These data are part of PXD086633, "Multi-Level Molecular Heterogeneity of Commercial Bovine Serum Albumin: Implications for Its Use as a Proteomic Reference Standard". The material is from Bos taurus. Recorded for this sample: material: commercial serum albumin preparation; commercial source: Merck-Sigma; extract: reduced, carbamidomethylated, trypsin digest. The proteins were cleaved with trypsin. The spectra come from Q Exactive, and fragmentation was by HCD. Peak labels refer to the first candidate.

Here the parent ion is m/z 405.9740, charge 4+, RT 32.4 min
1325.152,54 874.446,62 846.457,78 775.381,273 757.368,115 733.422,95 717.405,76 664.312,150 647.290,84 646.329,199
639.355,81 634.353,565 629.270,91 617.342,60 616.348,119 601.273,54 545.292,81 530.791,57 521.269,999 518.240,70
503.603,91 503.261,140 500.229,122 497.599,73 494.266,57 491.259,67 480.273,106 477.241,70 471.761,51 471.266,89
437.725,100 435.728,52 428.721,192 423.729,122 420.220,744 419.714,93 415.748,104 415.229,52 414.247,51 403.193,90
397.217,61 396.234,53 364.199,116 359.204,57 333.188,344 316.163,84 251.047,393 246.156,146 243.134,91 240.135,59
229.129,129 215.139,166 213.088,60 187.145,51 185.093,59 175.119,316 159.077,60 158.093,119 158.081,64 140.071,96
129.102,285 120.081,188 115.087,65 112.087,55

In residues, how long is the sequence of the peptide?
Length: 14 residues.

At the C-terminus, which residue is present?
Arginine, R.

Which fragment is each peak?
{"175.119": "y1", "246.156": "y2", "333.188": "y3", "420.220": "y4", "521.269": "y5", "634.353": "y6", "733.422": "y7", "639.355": "y11²⁺", "503.261": "y13³⁺", "243.134": "b2", "316.163": "b5²⁺", "494.266": "b8²⁺", "158.093": "y1-NH3", "229.129": "y2-NH3", "403.193": "y4-NH3", "616.348": "y6-H2O", "435.728": "b7-H2O²⁺", "215.139": "a2", "159.077": "SA internal", "396.234": "REK-H2O internal", "414.247": "REK internal", "518.240": "ETMR internal", "112.087": "imm. R-NH3"}

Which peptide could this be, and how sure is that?
IETMREKVLTSSAR [very high, 99%]

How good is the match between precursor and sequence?
Calc. m/z 405.9739, error +0.2 ppm.